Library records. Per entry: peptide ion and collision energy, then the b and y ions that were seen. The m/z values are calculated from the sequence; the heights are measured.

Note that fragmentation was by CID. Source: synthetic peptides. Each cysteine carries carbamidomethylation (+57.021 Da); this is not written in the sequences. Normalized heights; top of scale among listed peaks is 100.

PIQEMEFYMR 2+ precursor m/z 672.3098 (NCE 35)
mz=211.1441 abundance=8 label=b2
mz=306.1594 abundance=8 label=y2
mz=339.2027 abundance=16 label=b3
mz=468.2453 abundance=19 label=b4
mz=469.2228 abundance=18 label=y3
mz=567.2413 abundance=13 label=y8^2
mz=599.2858 abundance=11 label=b5
mz=616.2912 abundance=26 label=y4
mz=623.7834 abundance=5 label=y9^2
mz=728.3284 abundance=13 label=b6
mz=745.3338 abundance=31 label=y5
mz=875.3968 abundance=7 label=b7
mz=876.3743 abundance=39 label=y6
mz=1005.4169 abundance=54 label=y7
mz=1038.4601 abundance=7 label=b8
mz=1133.4755 abundance=100 label=y8
mz=1169.5006 abundance=4 label=b9
mz=1246.5594 abundance=5 label=y9

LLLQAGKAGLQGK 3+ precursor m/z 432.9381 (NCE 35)
mz=227.1754 abundance=9 label=b2
mz=379.7296 abundance=2 label=y8^2
mz=398.2580 abundance=1 label=b8^2
mz=415.2481 abundance=3 label=y9^2
mz=479.2774 abundance=7 label=y10^2
mz=502.2984 abundance=1 label=y5
mz=535.8195 abundance=100 label=y11^2
mz=592.3615 abundance=12 label=y12^2

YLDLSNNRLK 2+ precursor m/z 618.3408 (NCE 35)
mz=260.1969 abundance=4 label=y2
mz=277.1547 abundance=23 label=b2
mz=322.6956 abundance=2 label=y5^2
mz=366.2116 abundance=4 label=y6^2
mz=392.1816 abundance=74 label=b3
mz=416.2980 abundance=5 label=y3
mz=422.7536 abundance=65 label=y7^2
mz=480.2671 abundance=83 label=y8^2
mz=488.7460 abundance=5 label=b8^2
mz=505.2657 abundance=5 label=b4
mz=530.3409 abundance=12 label=y4
mz=536.8091 abundance=35 label=y9^2
mz=545.2880 abundance=3 label=b9^2
mz=592.2977 abundance=7 label=b5
mz=644.3839 abundance=29 label=y5
mz=731.4158 abundance=100 label=y6
mz=820.3835 abundance=1 label=b7
mz=844.4999 abundance=57 label=y7
mz=959.5269 abundance=87 label=y8
mz=976.4847 abundance=15 label=b8
mz=1072.6110 abundance=3 label=y9
mz=1089.5687 abundance=26 label=b9

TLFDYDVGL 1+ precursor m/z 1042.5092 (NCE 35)
mz=362.2074 abundance=2 label=b3
mz=477.2344 abundance=5 label=b4
mz=566.2820 abundance=3 label=y5
mz=640.2977 abundance=15 label=b5
mz=681.3090 abundance=2 label=y6
mz=755.3246 abundance=27 label=b6
mz=828.3774 abundance=8 label=y7
mz=854.3931 abundance=100 label=b7
mz=911.4146 abundance=36 label=b8

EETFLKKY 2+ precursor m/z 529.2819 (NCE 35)
mz=182.0812 abundance=33 label=y1
mz=259.0925 abundance=33 label=b2
mz=310.1761 abundance=50 label=y2
mz=374.6974 abundance=17 label=b6^2
mz=400.2393 abundance=67 label=y6^2
mz=438.2711 abundance=83 label=y3
mz=464.7606 abundance=83 label=y7^2
mz=551.3552 abundance=33 label=y4
mz=620.2926 abundance=17 label=b5
mz=698.4236 abundance=33 label=y5
mz=799.4713 abundance=100 label=y6
mz=876.4825 abundance=67 label=b7

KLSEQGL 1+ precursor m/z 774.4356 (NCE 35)
mz=242.1863 abundance=8 label=b2
mz=317.1819 abundance=36 label=y3
mz=329.2183 abundance=10 label=b3
mz=446.2245 abundance=8 label=y4
mz=458.2609 abundance=100 label=b4
mz=533.2566 abundance=50 label=y5
mz=586.3195 abundance=85 label=b5
mz=643.3409 abundance=52 label=b6
mz=646.3406 abundance=51 label=y6

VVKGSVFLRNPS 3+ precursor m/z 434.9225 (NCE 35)
mz=199.1441 abundance=8 label=b2
mz=203.1026 abundance=19 label=y2
mz=237.1270 abundance=2 label=y4^2
mz=285.6841 abundance=6 label=b6^2
mz=293.6690 abundance=13 label=y5^2
mz=317.1456 abundance=5 label=y3
mz=327.2391 abundance=3 label=b3
mz=359.2183 abundance=38 label=b7^2
mz=367.2032 abundance=100 label=y6^2
mz=384.2605 abundance=5 label=b4
mz=415.7604 abundance=73 label=b8^2
mz=416.7374 abundance=33 label=y7^2
mz=471.2926 abundance=5 label=b5
mz=473.2467 abundance=38 label=y4
mz=488.7642 abundance=17 label=y9^2
mz=493.8109 abundance=14 label=b9^2
mz=550.8324 abundance=68 label=b10^2
mz=552.8116 abundance=52 label=y10^2
mz=570.3610 abundance=41 label=b6
mz=586.3307 abundance=54 label=y5
mz=599.3588 abundance=48 label=b11^2
mz=602.3458 abundance=10 label=y11^2
mz=717.4294 abundance=19 label=b7
mz=733.3992 abundance=11 label=y6